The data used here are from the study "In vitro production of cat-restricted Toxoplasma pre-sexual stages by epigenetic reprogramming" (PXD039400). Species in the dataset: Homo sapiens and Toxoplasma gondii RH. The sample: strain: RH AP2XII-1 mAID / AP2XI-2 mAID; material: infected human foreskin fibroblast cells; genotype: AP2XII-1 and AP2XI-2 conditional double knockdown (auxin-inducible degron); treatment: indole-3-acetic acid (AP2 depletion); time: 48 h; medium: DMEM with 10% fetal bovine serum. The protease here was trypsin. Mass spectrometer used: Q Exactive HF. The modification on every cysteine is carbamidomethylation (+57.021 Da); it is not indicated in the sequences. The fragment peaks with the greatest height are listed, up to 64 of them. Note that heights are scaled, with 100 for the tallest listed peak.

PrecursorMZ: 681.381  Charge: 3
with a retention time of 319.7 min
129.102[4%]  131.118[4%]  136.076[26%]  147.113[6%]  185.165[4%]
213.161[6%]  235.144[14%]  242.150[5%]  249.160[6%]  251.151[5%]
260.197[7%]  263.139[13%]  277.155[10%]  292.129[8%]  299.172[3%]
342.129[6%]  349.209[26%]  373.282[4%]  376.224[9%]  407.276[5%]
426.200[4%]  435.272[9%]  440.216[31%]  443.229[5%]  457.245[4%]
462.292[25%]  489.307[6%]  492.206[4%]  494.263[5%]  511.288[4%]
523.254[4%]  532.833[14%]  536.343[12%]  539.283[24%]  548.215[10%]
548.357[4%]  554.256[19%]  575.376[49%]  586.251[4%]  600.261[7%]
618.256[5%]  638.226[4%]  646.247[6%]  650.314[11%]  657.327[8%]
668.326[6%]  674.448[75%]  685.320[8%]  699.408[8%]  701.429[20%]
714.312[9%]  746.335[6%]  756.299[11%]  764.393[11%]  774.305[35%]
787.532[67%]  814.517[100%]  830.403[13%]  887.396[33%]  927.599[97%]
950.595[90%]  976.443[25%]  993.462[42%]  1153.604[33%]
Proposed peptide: YVYQPLDNVYLVLITTK - confident, 99%
Monoisotopic mass: 2041.1136 Da
Intensity explained: 53%
Backbone bonds with an ion: 12 of 16
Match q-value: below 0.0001
Precursor neutral mass: 2041.121 Da
Residues the ladder does not order: Y1-V2, P5-L6, D7-N8
Marked peaks:
- 147.113: y1
- 349.209: y3
- 462.292: y4
- 575.376: y5
- 674.448: y6
- 787.532: y7
- 950.595: y8
- 263.139: b2
- 426.200: b3
- 554.256: b4
- 764.393: b6
- 993.462: b8
- 129.102: y1-18
- 976.443: b8-17
- 235.144: a2
- 185.165: int(LV-28)
- 213.161: int(LV)
- 249.160: int(YL-28)
- 277.155: int(YL)
- 292.129: int(YQ)
- 376.224: int(VYL)
- 440.216: int(PLDN)
- 489.307: int(YLVL)
- 492.206: int(DNVY)
- 539.283: int(PLDNV)
- 136.076: imm. Y